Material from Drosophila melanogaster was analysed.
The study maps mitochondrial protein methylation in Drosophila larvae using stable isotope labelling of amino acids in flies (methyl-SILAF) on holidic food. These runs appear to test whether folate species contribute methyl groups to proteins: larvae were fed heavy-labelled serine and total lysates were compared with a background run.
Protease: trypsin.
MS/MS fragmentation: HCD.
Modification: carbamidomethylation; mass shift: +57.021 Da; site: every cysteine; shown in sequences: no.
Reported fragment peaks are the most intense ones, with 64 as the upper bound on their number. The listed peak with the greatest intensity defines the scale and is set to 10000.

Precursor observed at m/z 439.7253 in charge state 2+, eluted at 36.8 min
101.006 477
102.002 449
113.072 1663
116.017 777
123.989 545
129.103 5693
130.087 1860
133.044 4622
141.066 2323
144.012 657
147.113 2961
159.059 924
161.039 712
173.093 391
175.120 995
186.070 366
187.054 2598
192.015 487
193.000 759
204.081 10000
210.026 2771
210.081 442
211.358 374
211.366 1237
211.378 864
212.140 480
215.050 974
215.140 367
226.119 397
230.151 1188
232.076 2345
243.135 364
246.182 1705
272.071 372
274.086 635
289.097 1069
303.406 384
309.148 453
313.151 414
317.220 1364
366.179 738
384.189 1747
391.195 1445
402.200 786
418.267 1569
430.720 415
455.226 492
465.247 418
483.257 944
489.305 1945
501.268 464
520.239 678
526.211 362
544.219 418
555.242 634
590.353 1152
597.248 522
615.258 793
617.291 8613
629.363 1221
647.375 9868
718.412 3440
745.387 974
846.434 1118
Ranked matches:
- CAGTATAVK (confidence 99%)
Formula: C35H63N11O13S
Theoretical neutral mass: 877.4328 Da
Precursor mass error: +3.7 ppm
From protein: 3-hydroxyacyl-CoA dehydrogenase type-2 (scu, O18404)
Position in protein: 85-93
Precursor neutral mass: 877.436 Da
Order not shown by the fragments: none
Peak annotations:
101.006 477 = ?
102.002 449 = ?
113.072 1663 = ?
116.017 777 = ?
123.989 545 = ?
129.103 5693 = y1-H2O+
130.087 1860 = y1-NH3+
133.044 4622 = a1+
141.066 2323 = ?
144.012 657 = ?
147.113 2961 = y1+
159.059 924 = ?
161.039 712 = ?
173.093 391 = internal-TA
175.120 995 = ?
186.070 366 = ?
187.054 2598 = ?
192.015 487 = ?
193.000 759 = ?
204.081 10000 = a2+
210.026 2771 = ?
210.081 442 = ?
211.358 374 = ?
211.366 1237 = ?
211.378 864 = ?
212.140 480 = ?
215.050 974 = ?
215.140 367 = ?
226.119 397 = ?
230.151 1188 = ?
232.076 2345 = b2+
243.135 364 = ?
246.182 1705 = y2+
272.071 372 = ?
274.086 635 = ?
289.097 1069 = b3+
303.406 384 = ?
309.148 453 = ?
313.151 414 = ?
317.220 1364 = y3+
366.179 738 = ?
384.189 1747 = ?
391.195 1445 = ?
402.200 786 = ?
418.267 1569 = y4+
430.720 415 = p-H2O++
455.226 492 = ?
465.247 418 = ?
483.257 944 = ?
489.305 1945 = y5+
501.268 464 = ?
520.239 678 = ?
526.211 362 = ?
544.219 418 = b6-H2O+
555.242 634 = ?
590.353 1152 = y6+
597.248 522 = ?
615.258 793 = b7-H2O+
617.291 8613 = ?
629.363 1221 = y7-H2O+
647.375 9868 = y7+
718.412 3440 = y8+
745.387 974 = ?
846.434 1118 = ?